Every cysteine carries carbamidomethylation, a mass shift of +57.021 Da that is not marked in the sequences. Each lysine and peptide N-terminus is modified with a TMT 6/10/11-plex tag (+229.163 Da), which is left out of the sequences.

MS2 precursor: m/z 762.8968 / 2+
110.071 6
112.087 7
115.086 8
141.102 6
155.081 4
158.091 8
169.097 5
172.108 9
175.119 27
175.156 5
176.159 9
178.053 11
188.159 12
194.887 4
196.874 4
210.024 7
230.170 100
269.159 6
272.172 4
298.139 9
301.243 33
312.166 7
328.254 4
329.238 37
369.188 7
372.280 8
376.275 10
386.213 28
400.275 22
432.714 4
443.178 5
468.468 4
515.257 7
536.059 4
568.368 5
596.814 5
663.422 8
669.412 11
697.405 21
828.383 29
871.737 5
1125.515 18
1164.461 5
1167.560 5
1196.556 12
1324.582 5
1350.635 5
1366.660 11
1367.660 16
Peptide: VAPAQ[Deamidated]PSEEGPGR
How sure: 99%
Molecular formula: C62[13C]4H106N17[15N]O23 | Theoretical neutral mass: 1523.7783 Da | Precursor error: +0.5 ppm | Bonds covered: 7 of 12 | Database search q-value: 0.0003 | Source protein: Eukaryotic translation initiation factor 4B (EIF4B, P23588) | Precursor neutral mass: 1523.779 Da
Labelled peaks:
110.071 6 n/a
112.087 7 imm R-NH3
115.086 8 n/a
141.102 6 int(AP-CO)
155.081 4 int(GP)
158.091 8 y1-NH3
169.097 5 int(AP)
172.108 9 n/a
175.119 27 y1
175.156 5 n/a
176.159 9 n/a
178.053 11 n/a
188.159 12 n/a
194.887 4 n/a
196.874 4 n/a
210.024 7 n/a
230.170 100 intact tag
269.159 6 n/a
272.172 4 n/a
298.139 9 int(PAQ[Deamidated])
301.243 33 a1
312.166 7 y3-NH3
328.254 4 n/a
329.238 37 b1
369.188 7 y4-NH3
372.280 8 a2
376.275 10 n/a
386.213 28 y4
400.275 22 b2
432.714 4 n/a
443.178 5 int(Q[Deamidated]PSE)
468.468 4 n/a
515.257 7 y5
536.059 4 n/a
568.368 5 b4
596.814 5 n/a
663.422 8 n/a
669.412 11 a5
697.405 21 b5
828.383 29 y8
871.737 5 n/a
1125.515 18 y11
1164.461 5 n/a
1167.560 5 n/a
1196.556 12 y12
1324.582 5 n/a
1350.635 5 n/a
1366.660 11 n/a
1367.660 16 n/a

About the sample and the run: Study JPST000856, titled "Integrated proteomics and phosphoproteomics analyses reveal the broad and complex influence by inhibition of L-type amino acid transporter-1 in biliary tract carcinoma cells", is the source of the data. Sample source (organism): Homo sapiens. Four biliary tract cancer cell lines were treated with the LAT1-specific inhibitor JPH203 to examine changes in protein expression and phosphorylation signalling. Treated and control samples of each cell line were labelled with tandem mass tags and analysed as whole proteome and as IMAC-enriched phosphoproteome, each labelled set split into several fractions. Conditions of this sample: strain: KKU-213; material: biliary tract cancer cells; extract: whole proteome. Protein cleavage by trypsin. The mass spectrometer was Q Exactive.